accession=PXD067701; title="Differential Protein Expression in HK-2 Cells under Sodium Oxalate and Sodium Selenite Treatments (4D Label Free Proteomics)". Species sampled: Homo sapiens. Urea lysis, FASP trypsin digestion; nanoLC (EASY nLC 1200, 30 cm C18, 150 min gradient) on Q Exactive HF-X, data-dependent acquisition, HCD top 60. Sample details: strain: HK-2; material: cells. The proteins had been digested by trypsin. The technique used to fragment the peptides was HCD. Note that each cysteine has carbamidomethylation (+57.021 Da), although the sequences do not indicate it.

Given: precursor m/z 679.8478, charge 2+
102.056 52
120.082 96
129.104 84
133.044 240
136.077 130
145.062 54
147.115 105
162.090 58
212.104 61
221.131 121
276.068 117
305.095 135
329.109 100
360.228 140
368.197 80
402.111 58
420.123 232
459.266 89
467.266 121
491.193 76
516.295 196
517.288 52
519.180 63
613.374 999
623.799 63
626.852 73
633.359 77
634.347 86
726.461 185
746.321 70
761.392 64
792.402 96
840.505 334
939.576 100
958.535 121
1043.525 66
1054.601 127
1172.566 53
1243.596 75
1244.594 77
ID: SGCDVNLPGVNVK (confident, 99%)
PTMs: only the fixed ones
Elemental formula: C56H95N17O20S
Calculated mass: 1357.6660 Da
Error: +11.1 ppm
Explained intensity: 62%
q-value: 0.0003
Observed mass: 1357.681 Da
Order not shown by the fragments: S1-G2, P8-V10, N11-V12
Peak labels: 147.115 -> y1+, 360.228 -> y3+, 613.374 -> y6+, 726.461 -> y7+, 840.505 -> y8+, 939.576 -> y9+, 1054.601 -> y10+, 145.062 -> b2+, 305.095 -> b3+, 420.123 -> b4+, 746.321 -> b7+, 129.104 -> y1-H2O+, 402.111 -> b4-H2O+, 276.068 -> internal CD, 368.197 -> internal PGVN, 467.266 -> internal PGVNV, 133.044 -> imm(C(cam))